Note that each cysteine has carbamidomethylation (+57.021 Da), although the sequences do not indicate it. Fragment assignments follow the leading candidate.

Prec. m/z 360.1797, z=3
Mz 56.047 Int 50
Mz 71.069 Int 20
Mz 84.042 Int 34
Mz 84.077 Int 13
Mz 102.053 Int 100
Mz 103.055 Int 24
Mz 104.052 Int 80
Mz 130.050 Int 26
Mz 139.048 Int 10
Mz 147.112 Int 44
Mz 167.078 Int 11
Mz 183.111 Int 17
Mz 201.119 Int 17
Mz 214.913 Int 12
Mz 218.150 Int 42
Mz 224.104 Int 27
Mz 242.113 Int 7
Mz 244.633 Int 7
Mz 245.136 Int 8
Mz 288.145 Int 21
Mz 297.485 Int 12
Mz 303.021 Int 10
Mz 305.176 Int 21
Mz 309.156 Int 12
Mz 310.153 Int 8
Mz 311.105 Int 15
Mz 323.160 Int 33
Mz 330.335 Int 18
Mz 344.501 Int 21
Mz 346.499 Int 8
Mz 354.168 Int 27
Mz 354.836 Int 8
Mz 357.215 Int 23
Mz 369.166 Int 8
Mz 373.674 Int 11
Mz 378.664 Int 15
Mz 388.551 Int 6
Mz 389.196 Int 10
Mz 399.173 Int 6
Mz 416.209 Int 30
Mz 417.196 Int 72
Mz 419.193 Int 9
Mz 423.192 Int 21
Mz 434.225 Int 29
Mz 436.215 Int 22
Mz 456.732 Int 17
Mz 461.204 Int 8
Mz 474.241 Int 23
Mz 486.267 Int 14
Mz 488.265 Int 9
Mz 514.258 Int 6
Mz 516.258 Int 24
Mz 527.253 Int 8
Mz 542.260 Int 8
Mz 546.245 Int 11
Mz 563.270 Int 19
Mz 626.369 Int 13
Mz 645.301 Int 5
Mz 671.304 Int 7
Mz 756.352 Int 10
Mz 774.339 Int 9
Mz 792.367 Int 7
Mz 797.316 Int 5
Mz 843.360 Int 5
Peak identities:
  147.112 y1
  218.150 y2
  305.176 y3
  434.225 y4
  563.270 y5
  474.241 y8 2+
  288.145 b2
  417.196 b3
  516.258 b4
  645.301 b5
  323.160 b5 2+
  774.339 b6
  416.209 y4-H2O
  546.245 y5-NH3
  399.173 b3-H2O
  378.664 b6-H2O 2+
  843.360 b7-H2O
  389.196 a3
  488.265 a4
  354.168 p-H2O 3+
  514.258 int. REVE
  102.053 imm(E)
  104.052 imm(M)
  103.055 imm(E) iso1
First choice: MREVEESAK
Probability: 99%
Also possible: none close
Modified residues: none
Chemical formula: C43H75N13O17S
Theoretical neutral mass: 1077.5125 Da
Mass error: +4.5 ppm
Bond coverage: 8 of 8

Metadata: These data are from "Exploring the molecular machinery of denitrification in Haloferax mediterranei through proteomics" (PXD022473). Source organism: Haloferax mediterranei ATCC 33500. Recorded for this sample: strain: R-4 (ATCC 33500); material: membrane fraction (detergent micelles); genotype: wild type; treatment: anaerobic with 50 mM nitrate (denitrifying); time: 6 days anaerobic incubation; medium: 20% salt water with 0.5% yeast extract; extract: Triton X-100 solubilised membrane proteins; method: reversed-phase peptide LC, positive ESI QTOF, Auto MS/MS. Digestion protease: trypsin. Fragmented using CID.